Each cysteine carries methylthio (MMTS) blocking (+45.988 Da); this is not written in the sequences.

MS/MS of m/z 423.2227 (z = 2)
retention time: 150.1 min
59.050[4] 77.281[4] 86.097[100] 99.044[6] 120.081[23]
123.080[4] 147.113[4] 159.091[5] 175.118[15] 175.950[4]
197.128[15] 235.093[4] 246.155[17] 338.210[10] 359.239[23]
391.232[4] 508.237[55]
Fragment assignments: 175.118 y1 +R, 246.155 y2 +A, 359.239 y3 +L, 508.237 y4 +C, 338.210 b3 +(-17.03)-QLL, 197.128 a2, 86.097 imm. L/I
Best hit: (-17.03)-QLLCLAR, 0.99
Modified residues: cyclisation to pyroglutamate on the N-terminus
Calculated mass: 844.4299 Da
Error: +1.1 ppm
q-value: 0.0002
Neutral mass: 844.431 Da
Residues the ladder does not order: Q1-L3

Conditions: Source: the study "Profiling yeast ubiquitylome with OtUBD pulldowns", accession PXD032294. Sampled organism(s): Saccharomyces cerevisiae. Experimental condition: material: whole cell lysate, affinity pulldown eluate; medium: YPD; time: mid-exponential phase. The digest was prepared with trypsin. Spectrometer: Q Exactive.